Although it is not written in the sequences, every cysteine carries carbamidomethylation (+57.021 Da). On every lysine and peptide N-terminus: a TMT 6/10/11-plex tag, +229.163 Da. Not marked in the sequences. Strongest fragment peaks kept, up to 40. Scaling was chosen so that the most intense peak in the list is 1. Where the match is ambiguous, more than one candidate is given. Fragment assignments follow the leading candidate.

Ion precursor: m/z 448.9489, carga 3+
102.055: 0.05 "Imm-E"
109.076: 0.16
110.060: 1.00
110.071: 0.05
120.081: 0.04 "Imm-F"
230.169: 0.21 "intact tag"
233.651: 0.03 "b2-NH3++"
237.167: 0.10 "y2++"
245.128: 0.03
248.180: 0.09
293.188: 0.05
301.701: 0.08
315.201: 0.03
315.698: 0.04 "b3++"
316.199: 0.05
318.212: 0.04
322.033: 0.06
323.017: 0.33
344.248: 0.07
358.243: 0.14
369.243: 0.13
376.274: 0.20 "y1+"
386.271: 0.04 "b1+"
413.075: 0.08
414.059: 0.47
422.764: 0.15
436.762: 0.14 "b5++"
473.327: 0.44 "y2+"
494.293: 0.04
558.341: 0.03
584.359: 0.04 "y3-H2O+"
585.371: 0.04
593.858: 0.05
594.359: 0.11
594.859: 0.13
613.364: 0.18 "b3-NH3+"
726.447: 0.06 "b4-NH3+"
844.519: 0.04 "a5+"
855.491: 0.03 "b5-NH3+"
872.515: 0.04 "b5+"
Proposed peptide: RPFLEPK, 99%
PTMs: only the fixed ones | Molecular formula: C58[13C]8H107N13[15N]2O14 | Theoretical neutral mass: 1343.8331 Da | Precursor mass error: -6.1 ppm | Intensity explained: 33% | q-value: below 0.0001 | Protein: General transcription factor II-I (Gtf2i, Q9ESZ8) | Organism: Mus musculus | Measured neutral mass: 1343.825 Da

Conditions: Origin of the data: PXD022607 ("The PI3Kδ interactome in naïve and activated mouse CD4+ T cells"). The biological material was derived from Mus musculus. The sample: material: CD4+ T cell blasts; extract: streptavidin affinity purification; mixed: p110δ-AviTag vs control pull-down, unstimulated vs TCR-stimulated. Protease for the digest: trypsin. For these measurements the instrument was Q Exactive Plus and fragmentation was done by HCD.